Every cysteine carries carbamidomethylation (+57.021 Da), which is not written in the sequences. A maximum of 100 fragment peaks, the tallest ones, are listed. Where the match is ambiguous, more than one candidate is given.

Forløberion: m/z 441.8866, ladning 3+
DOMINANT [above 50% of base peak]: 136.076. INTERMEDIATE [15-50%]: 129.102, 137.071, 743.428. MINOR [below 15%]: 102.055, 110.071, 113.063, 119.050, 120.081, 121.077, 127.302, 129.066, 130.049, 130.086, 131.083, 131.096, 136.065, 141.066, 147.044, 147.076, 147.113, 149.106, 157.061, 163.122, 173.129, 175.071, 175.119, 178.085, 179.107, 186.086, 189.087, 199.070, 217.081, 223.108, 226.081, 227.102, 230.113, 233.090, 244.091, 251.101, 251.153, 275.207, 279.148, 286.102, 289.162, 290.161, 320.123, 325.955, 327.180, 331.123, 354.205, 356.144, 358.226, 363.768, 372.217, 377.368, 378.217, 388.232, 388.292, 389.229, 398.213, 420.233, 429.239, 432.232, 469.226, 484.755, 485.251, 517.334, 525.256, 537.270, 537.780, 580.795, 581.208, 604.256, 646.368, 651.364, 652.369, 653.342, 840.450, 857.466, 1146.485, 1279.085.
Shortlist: {"YSSENPEELKK": "99%"}
Mass error: +1.9 ppm; Explained intensity: 61%; Species: Physcomitrium patens
Fragment matches: [(147.113, "y1"), (275.207, "y2"), (388.292, "y3"), (517.334, "y4"), (646.368, "y5"), (743.428, "y6"), (372.217, "y6++"), (857.466, "y7"), (429.239, "y7++"), (537.270, "y9++"), (580.795, "y10++"), (251.101, "b2"), (129.102, "y1-H2O"), (130.086, "y1-NH3"), (840.450, "y7-NH3"), (420.233, "y7-H2O++"), (484.755, "y8-H2O++"), (485.251, "y8-NH3++"), (233.090, "b2-H2O"), (320.123, "b3-H2O"), (223.108, "a2"), (147.076, "int SS-CO"), (157.061, "int SS-H2O"), (175.071, "int SS"), (189.087, "int SE-CO"), (199.070, "int SE-H2O"), (217.081, "int SE"), (226.081, "int EN-H2O"), (227.102, "int PE"), (244.091, "int EN"), (331.123, "int SEN"), (356.144, "int PEE"), (469.226, "int PEEL"), (102.055, "imm(E)"), (136.076, "imm(Y)")]

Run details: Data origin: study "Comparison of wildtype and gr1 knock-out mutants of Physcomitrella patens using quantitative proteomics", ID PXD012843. The origin of the sample is Physcomitrium patens. Proteolytic enzyme: trypsin. Spectra were acquired by HCD fragmentation; the instrument was Q Exactive.